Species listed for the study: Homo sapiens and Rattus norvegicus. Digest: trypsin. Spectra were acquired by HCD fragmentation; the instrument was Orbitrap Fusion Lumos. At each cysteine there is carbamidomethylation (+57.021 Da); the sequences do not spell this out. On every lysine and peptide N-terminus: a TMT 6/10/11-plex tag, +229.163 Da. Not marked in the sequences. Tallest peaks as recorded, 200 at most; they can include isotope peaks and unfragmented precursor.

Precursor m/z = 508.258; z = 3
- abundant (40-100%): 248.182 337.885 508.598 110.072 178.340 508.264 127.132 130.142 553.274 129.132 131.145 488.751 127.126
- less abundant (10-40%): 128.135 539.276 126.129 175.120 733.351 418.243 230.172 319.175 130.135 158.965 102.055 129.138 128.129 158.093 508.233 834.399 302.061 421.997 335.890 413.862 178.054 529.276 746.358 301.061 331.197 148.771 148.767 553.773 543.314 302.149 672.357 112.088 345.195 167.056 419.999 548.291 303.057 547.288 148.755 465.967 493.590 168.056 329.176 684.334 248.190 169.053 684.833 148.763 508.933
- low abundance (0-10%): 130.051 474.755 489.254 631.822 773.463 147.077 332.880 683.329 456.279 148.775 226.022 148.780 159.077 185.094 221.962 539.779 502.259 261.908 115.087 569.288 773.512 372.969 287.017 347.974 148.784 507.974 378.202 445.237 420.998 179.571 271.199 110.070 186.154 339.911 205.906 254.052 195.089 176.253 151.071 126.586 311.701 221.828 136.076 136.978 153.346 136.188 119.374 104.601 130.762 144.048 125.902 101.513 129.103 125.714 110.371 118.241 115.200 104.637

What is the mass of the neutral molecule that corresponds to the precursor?
1521.752 Da, from (m/z − 1.00728) × 3.

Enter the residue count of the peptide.
It contains 12 residues.

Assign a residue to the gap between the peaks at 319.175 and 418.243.
The step is 99.068; valine (V) has residue mass 99.068 and matches it.

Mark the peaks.
y1: 175.120
y3: 319.175
y4: 418.243
y5: 547.288
y7: 733.351
y8: 834.399
b4^2: 345.195
b7^2: 488.751
b8^2: 553.274
y1-17: 158.093
y3-17: 302.149
y5-18: 529.276
b2-17: 456.279
b3-17: 543.314
b4-17: 672.357
p-18^3: 502.259
p^3: 508.264
imm. E: 102.055
imm. R-17: 112.088
tag ion: 230.172
reporter ion: 126.129
reporter ion: 127.126
reporter ion: 127.132
reporter ion: 128.129
reporter ion: 128.135
reporter ion: 129.132
reporter ion: 129.138
reporter ion: 130.135
reporter ion: 130.142
reporter ion: 131.145
b7^2 iso1: 489.254
p^3 iso1: 508.598
p^3 iso2: 508.933
b8^2 iso1: 553.773

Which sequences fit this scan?
SRSETGEEVGSR
Conf.: 98%

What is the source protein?
Zona pellucida sperm-binding protein 2 (ZP2, Q05996, Homo sapiens), residues 687 to 698.